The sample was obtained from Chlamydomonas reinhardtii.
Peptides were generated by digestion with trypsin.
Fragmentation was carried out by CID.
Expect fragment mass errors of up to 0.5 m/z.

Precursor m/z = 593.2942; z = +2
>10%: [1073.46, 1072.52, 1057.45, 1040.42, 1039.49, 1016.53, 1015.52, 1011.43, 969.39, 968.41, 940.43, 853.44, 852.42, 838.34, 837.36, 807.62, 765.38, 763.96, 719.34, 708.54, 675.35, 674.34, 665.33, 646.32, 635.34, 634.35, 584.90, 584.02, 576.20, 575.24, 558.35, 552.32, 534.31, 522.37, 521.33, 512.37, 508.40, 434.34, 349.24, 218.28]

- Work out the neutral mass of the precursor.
  1184.574 Da, where the mass equals 2 times (m/z − 1.00728).

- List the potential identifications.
  IGYSMISSAEK
How sure: 0.99

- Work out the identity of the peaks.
  434.34 (y_4); 521.33 (y_5); 634.35 (y_6); 765.38 (y_7); 852.42 (y_8); 1015.52 (y_9); 508.40 (y_9^2); 1072.52 (y_10); 552.32 (b_5); 665.33 (b_6); 1039.49 (b_10); 534.31 (b_5-18); 584.02 (prec-18^2); 522.37 (y_5 M+1); 635.34 (y_6 M+1); 853.44 (y_8 M+1); 1016.53 (y_9 M+1); 1040.42 (b_10 M+1); 1073.46 (y_10 M+1)

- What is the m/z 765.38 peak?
  mz=765.38; ion=y_7; description=the last 7 residues (MISSAEK), charge 1+